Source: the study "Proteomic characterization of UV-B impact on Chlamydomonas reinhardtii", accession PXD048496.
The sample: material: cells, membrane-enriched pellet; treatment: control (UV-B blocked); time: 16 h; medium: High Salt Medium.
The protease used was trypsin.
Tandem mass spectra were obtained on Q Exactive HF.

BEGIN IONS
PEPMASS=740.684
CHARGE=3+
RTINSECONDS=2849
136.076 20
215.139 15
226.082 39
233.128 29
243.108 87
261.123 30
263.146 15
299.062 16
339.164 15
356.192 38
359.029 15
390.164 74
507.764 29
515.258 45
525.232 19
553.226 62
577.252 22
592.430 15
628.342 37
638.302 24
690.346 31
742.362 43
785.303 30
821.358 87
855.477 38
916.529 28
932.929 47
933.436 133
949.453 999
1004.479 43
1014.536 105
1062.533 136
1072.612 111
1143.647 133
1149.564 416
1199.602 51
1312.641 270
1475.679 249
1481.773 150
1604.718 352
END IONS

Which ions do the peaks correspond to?
m/z 136.08: immonium Y
m/z 226.08: b2-NH3
m/z 233.13: int. PY-CO
m/z 243.11: b2
m/z 261.12: int. PY
m/z 339.16: b3-NH3
m/z 356.19: b3
m/z 390.16: int. PYE
m/z 553.23: int. PYEY
m/z 577.25: int. PYC[Carbamidomethyl]R
m/z 932.93: y14++
m/z 949.45: y7
m/z 1062.53: y8
m/z 1149.56: y9
m/z 1312.64: y10
m/z 1475.68: y11
m/z 1604.72: y12

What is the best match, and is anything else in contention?
NQLPYEYYSLPYC[Carbamidomethyl]RPEK - 0.99

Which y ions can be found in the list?
y7, y8, y9, y10, y11, y12 and y14.